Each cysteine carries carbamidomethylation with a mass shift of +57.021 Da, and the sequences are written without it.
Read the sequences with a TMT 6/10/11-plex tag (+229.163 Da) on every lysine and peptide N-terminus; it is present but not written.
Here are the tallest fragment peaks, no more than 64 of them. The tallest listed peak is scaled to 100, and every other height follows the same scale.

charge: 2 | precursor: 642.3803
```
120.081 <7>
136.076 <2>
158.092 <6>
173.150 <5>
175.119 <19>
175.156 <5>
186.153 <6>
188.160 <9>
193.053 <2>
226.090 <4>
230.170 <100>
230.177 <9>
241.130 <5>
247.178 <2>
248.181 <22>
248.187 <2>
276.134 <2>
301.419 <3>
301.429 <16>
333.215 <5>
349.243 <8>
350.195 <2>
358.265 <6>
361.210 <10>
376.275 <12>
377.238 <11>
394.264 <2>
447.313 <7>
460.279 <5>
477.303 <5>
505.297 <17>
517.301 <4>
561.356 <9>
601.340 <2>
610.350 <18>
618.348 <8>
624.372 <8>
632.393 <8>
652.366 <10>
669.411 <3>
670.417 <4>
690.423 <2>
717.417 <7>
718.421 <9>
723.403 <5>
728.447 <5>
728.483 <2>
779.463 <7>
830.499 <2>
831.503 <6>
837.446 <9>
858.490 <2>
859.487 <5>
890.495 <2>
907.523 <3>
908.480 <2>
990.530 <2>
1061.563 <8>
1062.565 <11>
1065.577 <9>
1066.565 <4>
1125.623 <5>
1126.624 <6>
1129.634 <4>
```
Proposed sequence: FQFANAK
Probability: 99%
Modifications: only the fixed ones
Formula: C55[13C]8H96N12[15N]2O14
Calculated monoisotopic mass: 1282.7440 Da
Precursor mass error: +1.6 ppm
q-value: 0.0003
Taxon: Mus musculus
Stretches of unproven order: none
Ion assignments:
- imm(F), 120.081
- intact tag, 230.170
- a1, 349.243
- y1-H2O, 358.265
- y1, 376.275
- b1, 377.238
- y2, 447.313
- a2, 477.303
- b2, 505.297
- y3, 561.356
- a3, 624.372
- y4, 632.393
- b3, 652.366
- b4, 723.403
- y5, 779.463
- b5, 837.446
- y6-NH3, 890.495
- y6, 907.523
- b6, 908.480

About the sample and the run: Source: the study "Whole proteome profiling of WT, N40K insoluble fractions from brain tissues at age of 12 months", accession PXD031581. Sample species: Mus musculus. The sample: run type: fraction series; material: hippocampus; time: 12 months of age; extract: RIPA-insoluble fraction (8 M urea, 2% SDS); tmt mix: wild type and N40K transgenic; fraction: 32. Cleavage enzyme: trypsin. Peptides were fragmented with HCD and the spectra were recorded on Q Exactive HF.